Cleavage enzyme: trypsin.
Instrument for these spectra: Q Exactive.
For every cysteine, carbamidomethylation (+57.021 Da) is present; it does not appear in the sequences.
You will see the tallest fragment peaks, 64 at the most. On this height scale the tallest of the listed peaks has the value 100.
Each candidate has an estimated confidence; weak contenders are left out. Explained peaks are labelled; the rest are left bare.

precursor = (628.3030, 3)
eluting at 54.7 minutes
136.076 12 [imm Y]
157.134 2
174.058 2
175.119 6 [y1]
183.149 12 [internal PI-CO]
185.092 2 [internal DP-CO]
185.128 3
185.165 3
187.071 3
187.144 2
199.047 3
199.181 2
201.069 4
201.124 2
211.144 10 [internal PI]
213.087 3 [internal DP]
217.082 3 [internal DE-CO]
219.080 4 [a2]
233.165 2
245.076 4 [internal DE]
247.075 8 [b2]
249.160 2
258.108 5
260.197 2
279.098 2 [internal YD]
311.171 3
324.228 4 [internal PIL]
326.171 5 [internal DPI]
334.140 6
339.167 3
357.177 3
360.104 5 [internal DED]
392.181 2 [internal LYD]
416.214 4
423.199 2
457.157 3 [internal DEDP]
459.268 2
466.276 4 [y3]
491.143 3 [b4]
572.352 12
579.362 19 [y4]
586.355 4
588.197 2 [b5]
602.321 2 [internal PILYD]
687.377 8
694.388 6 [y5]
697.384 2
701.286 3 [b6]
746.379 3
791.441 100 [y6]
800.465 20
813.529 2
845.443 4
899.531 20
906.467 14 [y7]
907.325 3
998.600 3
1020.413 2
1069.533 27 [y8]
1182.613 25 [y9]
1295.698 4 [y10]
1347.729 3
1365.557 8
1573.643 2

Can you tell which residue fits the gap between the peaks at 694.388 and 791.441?
Between the peaks lies a gap of 97.053, matching proline (P), for which the residue mass is 97.053.

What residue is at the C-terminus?
Arginine, i.e. R.

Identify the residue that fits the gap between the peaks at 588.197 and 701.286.
The separation is 113.089, consistent with leucine or isoleucine (L/I) at residue mass 113.084.

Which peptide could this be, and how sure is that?
MDEDPILYDPDIYKR
Probability: 99%